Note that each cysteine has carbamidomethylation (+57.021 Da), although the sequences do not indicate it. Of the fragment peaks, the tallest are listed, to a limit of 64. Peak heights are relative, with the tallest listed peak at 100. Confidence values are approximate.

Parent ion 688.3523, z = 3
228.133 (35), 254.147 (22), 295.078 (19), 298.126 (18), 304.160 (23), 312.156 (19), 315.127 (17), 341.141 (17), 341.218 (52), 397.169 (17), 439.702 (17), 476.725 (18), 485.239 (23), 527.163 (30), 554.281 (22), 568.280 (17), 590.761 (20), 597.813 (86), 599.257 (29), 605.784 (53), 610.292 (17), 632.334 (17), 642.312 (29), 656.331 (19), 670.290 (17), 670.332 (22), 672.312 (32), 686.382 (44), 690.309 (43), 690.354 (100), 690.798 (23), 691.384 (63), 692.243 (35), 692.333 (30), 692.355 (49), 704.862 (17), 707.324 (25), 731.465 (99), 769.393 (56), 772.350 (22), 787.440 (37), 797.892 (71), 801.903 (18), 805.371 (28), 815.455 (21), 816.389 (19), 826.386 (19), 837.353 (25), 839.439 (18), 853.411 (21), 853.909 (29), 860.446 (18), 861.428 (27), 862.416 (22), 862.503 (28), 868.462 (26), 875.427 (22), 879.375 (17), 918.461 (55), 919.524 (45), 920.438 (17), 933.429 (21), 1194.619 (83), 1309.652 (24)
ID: NIIQGEVDPTQVHESLQR (0.99)
Mods: none
Molecular formula: C87H143N27O31
Calculated monoisotopic mass: 2062.0443 Da
Error: -4.5 ppm
Matched intensity: 32%
Cleavages seen: 9 of 17
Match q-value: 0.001
Precursor neutral mass: 2062.035 Da
Peptide ends: one end was not made by the enzyme
Order taken from the database: N1-I2, G5-E6, P9-Q11, E14-R18
Identified fragments: 597.813 is y10++ | 1194.619 is y10 | 797.892 is y14++ | 769.393 is y6 | 918.461 is y16++ | 341.218 is b3 | 228.133 is b2 | 692.333 is internal-PTQVHE | 853.909 is y15-NH3++ isotope | 868.462 is y7 | 1309.652 is y11 | 853.411 is y15-NH3++ | 312.156 is internal-VDP | 315.127 is internal-QGE | 632.334 is y5 | 704.862 is y12++

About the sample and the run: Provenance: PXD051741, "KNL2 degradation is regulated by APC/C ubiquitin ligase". Sampled organism(s): Arabidopsis thaliana. Experimental condition: extract: IgG bead affinity purification, in-gel tryptic digest. Proteolytic enzyme: trypsin. Acquisition instrument: maXis.